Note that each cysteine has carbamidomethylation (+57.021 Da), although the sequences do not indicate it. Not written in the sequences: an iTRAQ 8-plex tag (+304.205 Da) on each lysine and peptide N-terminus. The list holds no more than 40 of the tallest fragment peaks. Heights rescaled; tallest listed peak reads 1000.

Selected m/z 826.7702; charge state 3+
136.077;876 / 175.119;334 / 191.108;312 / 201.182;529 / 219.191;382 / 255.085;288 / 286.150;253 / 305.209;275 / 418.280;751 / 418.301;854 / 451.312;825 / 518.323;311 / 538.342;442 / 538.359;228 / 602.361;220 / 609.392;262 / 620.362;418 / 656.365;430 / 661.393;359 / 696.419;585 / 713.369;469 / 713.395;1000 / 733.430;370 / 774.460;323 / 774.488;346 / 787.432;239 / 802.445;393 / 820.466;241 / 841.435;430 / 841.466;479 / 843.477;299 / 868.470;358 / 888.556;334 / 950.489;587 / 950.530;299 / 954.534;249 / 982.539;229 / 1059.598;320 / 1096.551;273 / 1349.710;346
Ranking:
- IWGILGDQYSSIQGPPSSIR	fairly high, 90%
Modified residues: only the fixed ones
Elemental formula: C105[13C]7H176N29[15N]O33
Calculated mass: 2477.3221 Da
Precursor error: -13.4 ppm
Share of listed intensity explained: 32%
Neutral mass: 2477.289 Da
Peak annotations:
m/z 136.077: imm. Y
m/z 175.119: y(1)
m/z 418.301: b(1)
m/z 656.365: y(6)
m/z 661.393: b(3)
m/z 713.395: y(7)
m/z 774.488: b(4)
m/z 841.466: y(8)
m/z 954.534: y(9)
m/z 1059.598: b(7)

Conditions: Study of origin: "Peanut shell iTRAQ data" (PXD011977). This one is from Arachis hypogaea. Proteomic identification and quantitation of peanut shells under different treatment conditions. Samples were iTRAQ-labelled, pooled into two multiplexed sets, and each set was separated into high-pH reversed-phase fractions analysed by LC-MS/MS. Conditions of this sample: run type: fraction series; material: shell; extract: high-pH reversed-phase peptide fraction; itraq channels: mixed treatment conditions. Proteolysis: trypsin. Acquisition instrument: TripleTOF 5600.